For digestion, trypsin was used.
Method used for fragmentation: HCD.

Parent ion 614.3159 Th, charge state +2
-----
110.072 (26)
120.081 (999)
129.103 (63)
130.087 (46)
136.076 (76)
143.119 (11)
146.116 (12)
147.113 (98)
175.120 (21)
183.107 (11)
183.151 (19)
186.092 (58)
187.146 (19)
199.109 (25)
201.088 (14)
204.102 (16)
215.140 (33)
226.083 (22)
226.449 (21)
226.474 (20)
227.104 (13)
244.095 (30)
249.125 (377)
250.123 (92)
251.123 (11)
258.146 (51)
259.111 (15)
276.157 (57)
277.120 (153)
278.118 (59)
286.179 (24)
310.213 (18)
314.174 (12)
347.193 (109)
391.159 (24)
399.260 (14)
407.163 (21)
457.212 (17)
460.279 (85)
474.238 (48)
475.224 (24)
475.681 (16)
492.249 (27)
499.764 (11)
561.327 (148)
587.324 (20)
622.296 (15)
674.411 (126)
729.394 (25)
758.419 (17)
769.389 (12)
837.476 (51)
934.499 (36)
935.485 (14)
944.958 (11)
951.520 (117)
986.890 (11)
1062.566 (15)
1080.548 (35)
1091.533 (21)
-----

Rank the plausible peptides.
FENYLTLAEK (prob. 0.99)

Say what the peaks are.
mz,ion
120.081,immonium F
129.103,y1-H2O+
130.087,y1-NH3+
136.076,immonium Y
147.113,y1+
187.146,int(LT-CO)
201.088,int(AE)
215.140,int(LT)
226.083,int(EN-H2O)
244.095,int(EN)
249.125,a2+
258.146,y2-H2O+
259.111,b2-H2O+
276.157,y2+
277.120,b2+
286.179,int(TLA)
314.174,int(LAE)
347.193,y3+
391.159,b3+
399.260,int(LTLA)
460.279,y4+
492.249,int(NYLT)
561.327,y5+
674.411,y6+
837.476,y7+
934.499,y8-NH3+
951.520,y8+